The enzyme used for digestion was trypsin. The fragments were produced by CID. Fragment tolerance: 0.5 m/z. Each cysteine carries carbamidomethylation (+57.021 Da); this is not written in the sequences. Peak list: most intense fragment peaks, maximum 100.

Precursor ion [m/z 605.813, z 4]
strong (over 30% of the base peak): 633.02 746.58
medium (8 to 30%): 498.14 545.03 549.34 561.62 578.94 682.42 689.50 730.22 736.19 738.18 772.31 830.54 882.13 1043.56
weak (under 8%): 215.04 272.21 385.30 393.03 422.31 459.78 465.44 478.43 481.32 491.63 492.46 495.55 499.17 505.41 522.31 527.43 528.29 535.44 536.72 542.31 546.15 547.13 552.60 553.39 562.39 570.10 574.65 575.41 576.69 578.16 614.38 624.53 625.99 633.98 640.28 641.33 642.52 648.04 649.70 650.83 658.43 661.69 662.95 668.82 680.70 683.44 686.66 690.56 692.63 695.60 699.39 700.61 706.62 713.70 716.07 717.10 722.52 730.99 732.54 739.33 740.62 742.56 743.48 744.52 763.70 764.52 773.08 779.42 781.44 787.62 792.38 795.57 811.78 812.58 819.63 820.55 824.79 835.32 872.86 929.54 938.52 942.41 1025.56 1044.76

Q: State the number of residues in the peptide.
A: Residue count: 23.

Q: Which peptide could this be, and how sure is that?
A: TLMAQIDGVNLAANNLVESGHPR [99%]

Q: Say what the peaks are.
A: y2 = 272.21 | y14 3+ = 498.14 | y5 = 553.39 | b11 2+ = 578.94 | y12 2+ = 633.02 | b6 = 658.43 | y6 = 682.42 | y6 iso1 = 683.44 | y13 2+ = 689.50 | y21-H2O 3+ = 730.22 | y21 3+ = 736.19 | y14 2+ = 746.58 | y7 = 781.44 | b8 = 830.54 | y17 2+ = 882.13 | b10 = 1043.56

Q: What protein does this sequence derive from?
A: Spectrin beta chain, erythrocytic (Sptb, P15508, Mus musculus), residues 891 to 913 (shared; other genes: 2).